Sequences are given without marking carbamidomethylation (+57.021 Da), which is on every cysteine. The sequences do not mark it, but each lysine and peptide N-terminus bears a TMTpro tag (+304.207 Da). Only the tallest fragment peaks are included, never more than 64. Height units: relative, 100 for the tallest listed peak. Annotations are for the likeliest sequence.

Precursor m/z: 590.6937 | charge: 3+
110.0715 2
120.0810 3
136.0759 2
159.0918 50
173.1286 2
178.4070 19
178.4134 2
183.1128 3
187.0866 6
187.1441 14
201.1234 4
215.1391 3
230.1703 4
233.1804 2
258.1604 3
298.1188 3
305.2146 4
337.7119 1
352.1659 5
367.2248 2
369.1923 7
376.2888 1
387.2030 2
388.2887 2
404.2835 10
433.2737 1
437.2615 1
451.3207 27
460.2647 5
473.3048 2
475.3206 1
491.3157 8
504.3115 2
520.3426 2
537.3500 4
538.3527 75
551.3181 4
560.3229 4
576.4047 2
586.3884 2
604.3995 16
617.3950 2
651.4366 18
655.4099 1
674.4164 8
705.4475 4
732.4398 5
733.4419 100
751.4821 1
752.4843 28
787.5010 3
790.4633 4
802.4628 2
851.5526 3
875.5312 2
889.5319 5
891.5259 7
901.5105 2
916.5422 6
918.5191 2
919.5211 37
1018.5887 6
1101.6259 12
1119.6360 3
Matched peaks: 733.44 = b4 | 538.35 = y2 | 159.09 = imm W | 919.52 = b5 | 752.48 = y4 | 451.32 = y1 | 651.44 = y3 | 604.40 = b3 | 187.14 = internal TI-CO | 1101.63 = b7-H2O | 404.28 = b1 | 491.32 = b2 | 891.53 = a5 | 369.19 = internal WVT-H2O | 1018.59 = b6 | 201.12 = internal SL | 705.45 = a4 | 305.21 = tag ion | 183.11 = internal SL-H2O | 851.55 = y5 | 1119.64 = b7 | 215.14 = internal TI | 576.40 = a3 | 586.39 = b3-H2O | 173.13 = internal SL-CO | 473.30 = b2-H2O | 901.51 = b5-H2O | 387.20 = internal WVT | 520.34 = y2-H2O | 376.29 = a1
Candidate: VSLEWVTISK - very strong
Modified residues: only the fixed ones
Mass error: +0.5 ppm
Explained intensity: 79%
Cleavages seen: 9 of 9
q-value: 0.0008
Source protein: NudC domain-containing protein 1 (NUDCD1, Q96RS6)
Residues: 201-210
Precursor neutral mass: 1769.059 Da
Order not shown by the fragments: none

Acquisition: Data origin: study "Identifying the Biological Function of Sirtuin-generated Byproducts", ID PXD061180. Derived from Homo sapiens. Digestion protease: trypsin. For these measurements the instrument was Orbitrap Fusion Lumos and fragmentation was done by HCD.